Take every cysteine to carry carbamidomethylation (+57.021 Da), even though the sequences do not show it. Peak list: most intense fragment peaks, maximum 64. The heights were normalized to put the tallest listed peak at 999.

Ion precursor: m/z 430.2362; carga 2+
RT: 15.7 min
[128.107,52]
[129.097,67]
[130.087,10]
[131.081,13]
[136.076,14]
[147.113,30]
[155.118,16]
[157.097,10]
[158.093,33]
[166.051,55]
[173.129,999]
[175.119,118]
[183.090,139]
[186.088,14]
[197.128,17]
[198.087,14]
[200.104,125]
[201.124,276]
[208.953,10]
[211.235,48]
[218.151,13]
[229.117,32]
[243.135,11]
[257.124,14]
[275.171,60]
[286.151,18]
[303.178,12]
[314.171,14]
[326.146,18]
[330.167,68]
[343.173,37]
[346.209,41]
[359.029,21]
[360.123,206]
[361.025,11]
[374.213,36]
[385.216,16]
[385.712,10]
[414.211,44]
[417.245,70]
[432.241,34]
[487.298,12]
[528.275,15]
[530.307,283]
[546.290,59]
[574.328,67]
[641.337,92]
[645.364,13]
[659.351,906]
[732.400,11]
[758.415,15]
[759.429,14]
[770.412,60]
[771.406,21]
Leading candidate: TVEVAGQR (prob. 0.98)
Mods: none | Molecular formula: C35H62N12O13 | Theoretical neutral mass: 858.4559 Da | Precursor mass error: +2.2 ppm | Explained intensity: 67% | Backbone bonds with an ion: 5 of 7 | Protein match: Cell cycle response regulator CtrA (ctrA, Q9ZHS1) | Protein positions: 140-147 | Measured neutral mass: 858.458 Da
Fragment assignments:
y1-NH3: 158.093
a2: 173.129
y1: 175.119
GQ internal: 186.088
b2: 201.124
VE internal: 229.117
AGQ internal: 257.124
y2-NH3: 286.151
y2: 303.178
b3: 330.167
y3-NH3: 343.173
y4-NH3: 414.211
y5: 530.307
y6-H2O: 641.337
y6: 659.351
y7: 758.415
Likely also present: AQLEAAGAK [z=2] - y1 147.113, b2 200.104, y2 218.151, y3 275.171, y4 346.209, y5 417.245, y6 546.290

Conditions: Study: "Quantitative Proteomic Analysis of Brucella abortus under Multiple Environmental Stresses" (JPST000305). Organism: Brucella abortus. Conditions of this sample: strain: 104-M; material: cells. Proteolysis: trypsin. Tandem mass spectra were obtained on Q Exactive.